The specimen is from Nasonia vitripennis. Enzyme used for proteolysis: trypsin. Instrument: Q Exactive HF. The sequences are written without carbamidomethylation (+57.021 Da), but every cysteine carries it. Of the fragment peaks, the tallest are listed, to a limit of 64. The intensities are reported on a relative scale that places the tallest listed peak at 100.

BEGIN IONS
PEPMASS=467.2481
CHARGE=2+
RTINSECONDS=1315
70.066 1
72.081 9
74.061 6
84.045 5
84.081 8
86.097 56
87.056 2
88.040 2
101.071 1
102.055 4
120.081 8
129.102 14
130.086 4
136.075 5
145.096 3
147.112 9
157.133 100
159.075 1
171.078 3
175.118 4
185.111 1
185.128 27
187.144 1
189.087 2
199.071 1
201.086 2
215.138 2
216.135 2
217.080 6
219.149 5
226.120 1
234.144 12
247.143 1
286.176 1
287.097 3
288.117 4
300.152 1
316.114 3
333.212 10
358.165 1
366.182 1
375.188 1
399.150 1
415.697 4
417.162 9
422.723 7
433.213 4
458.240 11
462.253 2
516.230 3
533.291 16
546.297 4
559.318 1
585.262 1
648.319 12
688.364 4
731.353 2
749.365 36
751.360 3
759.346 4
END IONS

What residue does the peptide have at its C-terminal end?
K, that is, lysine.

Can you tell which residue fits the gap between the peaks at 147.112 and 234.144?
Observed 87.032, residue mass 87.032, matched to serine (S).

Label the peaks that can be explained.
| m/z | ion |
|---|---|
| 147.112 | y1 +K |
| 234.144 | y2 +S |
| 333.212 | y3 +V |
| 462.253 | y4 +E |
| 533.291 | y5 +A |
| 648.319 | y6 +D |
| 749.365 | y7 +T |
| 375.188 | y7++ |
| 185.128 | b2 +AL |
| 286.176 | b3 +T |
| 129.102 | y1-H2O |
| 130.086 | y1-NH3 |
| 216.135 | y2-H2O |
| 731.353 | y7-H2O |
| 366.182 | y7-H2O++ |
| 422.723 | y8-H2O++ |
| 157.133 | a2 |
| 458.240 | p-H2O++ |
| 187.144 | internal-LT-CO |
| 189.087 | internal-TD-CO |
| 199.071 | internal-TD-H2O |
| 201.086 | internal-AE |
| 215.138 | internal-LT |
| 217.080 | internal-TD |
| 288.117 | internal-TDA |
| 300.152 | internal-AEV |
| 316.114 | internal-DAE |
| 417.162 | internal-TDAE |
| 72.081 | Imm-V |
| 74.061 | Imm-T |
| 84.045 | Imm-E-H2O |
| 84.081 | Imm-K-NH3 |
| 86.097 | Imm-L/I |
| 88.040 | Imm-D |
| 102.055 | Imm-E |

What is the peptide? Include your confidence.
ALTDAEVSK
Conf.: firm

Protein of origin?
Heat shock 70 kDa protein cognate 5 (A0A7M7LL53), residues 374 to 382.